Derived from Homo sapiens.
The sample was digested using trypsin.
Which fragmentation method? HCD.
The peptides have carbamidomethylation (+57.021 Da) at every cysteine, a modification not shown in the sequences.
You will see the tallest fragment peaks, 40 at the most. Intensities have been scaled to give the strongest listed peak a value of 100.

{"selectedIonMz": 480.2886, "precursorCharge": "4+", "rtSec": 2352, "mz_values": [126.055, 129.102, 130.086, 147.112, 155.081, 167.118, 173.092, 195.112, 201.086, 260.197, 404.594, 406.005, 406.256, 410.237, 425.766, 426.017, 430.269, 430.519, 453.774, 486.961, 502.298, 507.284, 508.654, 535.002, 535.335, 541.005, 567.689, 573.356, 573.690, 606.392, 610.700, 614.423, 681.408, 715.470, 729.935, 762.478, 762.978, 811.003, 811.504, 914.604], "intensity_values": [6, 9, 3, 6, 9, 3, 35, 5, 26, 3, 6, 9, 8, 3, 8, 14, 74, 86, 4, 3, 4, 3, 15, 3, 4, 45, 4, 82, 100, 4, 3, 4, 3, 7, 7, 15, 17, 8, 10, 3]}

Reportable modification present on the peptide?
None.

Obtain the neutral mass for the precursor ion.
Take the m/z, subtract 1.00728, multiply what remains by 4, and you get 1917.125 Da.

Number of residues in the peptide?
It contains 19 residues.

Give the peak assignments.
- y1 +K, 147.11
- y2 +I, 260.20
- y6, 614.42
- y7 +T, 715.47
- y9 +AK, 914.60
- y12(2+) +PTV, 606.39
- y12(3+), 404.59
- y15(2+) +PSK, 762.48
- y15(3+), 508.65
- y16(2+) +P, 811.00
- y16(3+), 541.01
- y16(4+), 406.01
- y17(3+) +P, 573.36
- y17(4+), 430.27
- b2 +AE, 201.09
- y1-H2O, 129.10
- y1-NH3, 130.09
- a2, 173.09
- internal PPSK, 410.24
- y16(4+)+i, 406.26
- y17(4+)+i, 430.52
- y17(3+)+i, 573.69
- y15(2+)+i, 762.98
- y16(2+)+i, 811.50

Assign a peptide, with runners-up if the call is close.
AEPPPSKPTVAKTGLALIK
Confidence: 99%
Lower-ranked matches: n/a